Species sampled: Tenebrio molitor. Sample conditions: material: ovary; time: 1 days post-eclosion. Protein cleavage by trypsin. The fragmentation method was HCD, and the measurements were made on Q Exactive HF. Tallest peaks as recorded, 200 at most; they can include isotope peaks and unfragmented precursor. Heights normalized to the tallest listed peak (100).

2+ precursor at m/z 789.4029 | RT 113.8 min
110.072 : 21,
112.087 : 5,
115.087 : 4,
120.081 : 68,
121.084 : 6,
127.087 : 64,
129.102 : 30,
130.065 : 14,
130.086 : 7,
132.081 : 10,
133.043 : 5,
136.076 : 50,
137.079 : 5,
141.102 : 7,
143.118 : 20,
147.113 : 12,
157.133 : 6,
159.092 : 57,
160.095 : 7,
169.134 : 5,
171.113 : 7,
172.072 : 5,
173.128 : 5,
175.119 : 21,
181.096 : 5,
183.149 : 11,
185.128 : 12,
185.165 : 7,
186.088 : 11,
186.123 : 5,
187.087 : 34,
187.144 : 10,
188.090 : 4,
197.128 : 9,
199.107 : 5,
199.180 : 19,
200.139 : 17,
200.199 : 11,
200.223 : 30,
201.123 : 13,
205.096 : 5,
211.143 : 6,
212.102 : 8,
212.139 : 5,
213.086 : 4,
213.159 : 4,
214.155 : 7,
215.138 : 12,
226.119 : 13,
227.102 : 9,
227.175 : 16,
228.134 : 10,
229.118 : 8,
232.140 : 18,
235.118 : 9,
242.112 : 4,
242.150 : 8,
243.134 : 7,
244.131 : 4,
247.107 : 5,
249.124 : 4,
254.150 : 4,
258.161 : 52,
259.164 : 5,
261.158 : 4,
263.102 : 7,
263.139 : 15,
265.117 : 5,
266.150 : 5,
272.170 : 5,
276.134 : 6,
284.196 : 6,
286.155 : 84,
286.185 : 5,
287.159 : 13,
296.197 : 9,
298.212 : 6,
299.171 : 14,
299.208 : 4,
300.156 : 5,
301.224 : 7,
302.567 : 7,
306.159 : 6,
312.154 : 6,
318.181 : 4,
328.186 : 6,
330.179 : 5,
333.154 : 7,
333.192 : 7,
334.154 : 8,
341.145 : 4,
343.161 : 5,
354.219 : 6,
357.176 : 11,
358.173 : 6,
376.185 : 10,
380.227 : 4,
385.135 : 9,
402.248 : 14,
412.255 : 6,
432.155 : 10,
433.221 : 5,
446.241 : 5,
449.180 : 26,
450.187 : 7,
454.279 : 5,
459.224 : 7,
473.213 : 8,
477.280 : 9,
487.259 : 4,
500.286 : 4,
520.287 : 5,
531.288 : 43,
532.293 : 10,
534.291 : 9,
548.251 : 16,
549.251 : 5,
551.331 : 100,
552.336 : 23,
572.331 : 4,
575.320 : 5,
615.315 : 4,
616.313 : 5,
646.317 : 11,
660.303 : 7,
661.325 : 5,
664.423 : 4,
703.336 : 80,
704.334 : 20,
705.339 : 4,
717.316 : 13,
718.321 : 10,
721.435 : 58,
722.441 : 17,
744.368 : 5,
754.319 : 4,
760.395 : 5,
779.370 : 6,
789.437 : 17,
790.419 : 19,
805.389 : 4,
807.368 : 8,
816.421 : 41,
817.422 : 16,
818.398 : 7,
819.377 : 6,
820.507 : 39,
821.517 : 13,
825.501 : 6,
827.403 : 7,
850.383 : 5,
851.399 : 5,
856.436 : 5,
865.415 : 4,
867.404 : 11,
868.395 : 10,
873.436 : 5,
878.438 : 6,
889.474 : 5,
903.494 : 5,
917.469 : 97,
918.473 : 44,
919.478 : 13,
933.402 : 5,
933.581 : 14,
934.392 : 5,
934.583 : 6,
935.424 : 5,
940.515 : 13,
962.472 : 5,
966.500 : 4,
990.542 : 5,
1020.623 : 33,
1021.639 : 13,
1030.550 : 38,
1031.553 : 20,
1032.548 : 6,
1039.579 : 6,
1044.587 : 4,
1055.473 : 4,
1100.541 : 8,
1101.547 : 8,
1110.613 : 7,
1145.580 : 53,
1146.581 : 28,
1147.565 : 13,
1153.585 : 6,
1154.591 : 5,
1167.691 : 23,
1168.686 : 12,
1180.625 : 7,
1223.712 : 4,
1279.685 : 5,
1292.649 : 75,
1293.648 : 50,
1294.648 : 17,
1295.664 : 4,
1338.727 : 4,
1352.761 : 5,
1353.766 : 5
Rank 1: VWFDITIGDEAVGR - 99%
Mods: none | Error: +1.7 ppm | Explained intensity: 41% | Backbone bonds with an ion: 11 of 13 | From protein: Peptidyl-prolyl cis-trans isomerase (GEV33_011088, A0A8J6HC67) | Taxon: Tenebrio molitor | Observed mass: 1576.791 Da
Peaks accounted for: 112.087 Imm-R-NH3, 120.081 Imm-F, 121.084 Imm-F+i, 159.092 Imm-W, 160.095 Imm-W+i, 175.119 y(1), 228.134 internal-AVG, 232.140 y(2), 258.161 a(2), 259.164 a(2)+i, 286.155 b(2), 287.159 b(2)+i, 300.156 internal-EAV, 357.176 internal-EAVG, 376.185 internal-FDI, 402.248 y(4), 433.221 b(3), 449.180 internal-WFD, 450.187 internal-WFD+i, 531.288 y(5), 532.293 y(5)+i, 548.251 b(4), 549.251 b(4)+i, 646.317 y(6), 703.336 y(7), 704.334 y(7)+i, 705.339 y(7)+2i, 744.368 b(6)-H2O, 816.421 y(8), 817.422 y(8)+i, 917.469 y(9), 918.473 y(9)+i, 919.478 y(9)+2i, 1030.550 y(10), 1031.553 y(10)+i, 1032.548 y(10)+2i, 1145.580 y(11), 1146.581 y(11)+i, 1292.649 y(12), 1293.648 y(12)+i, 1294.648 y(12)+2i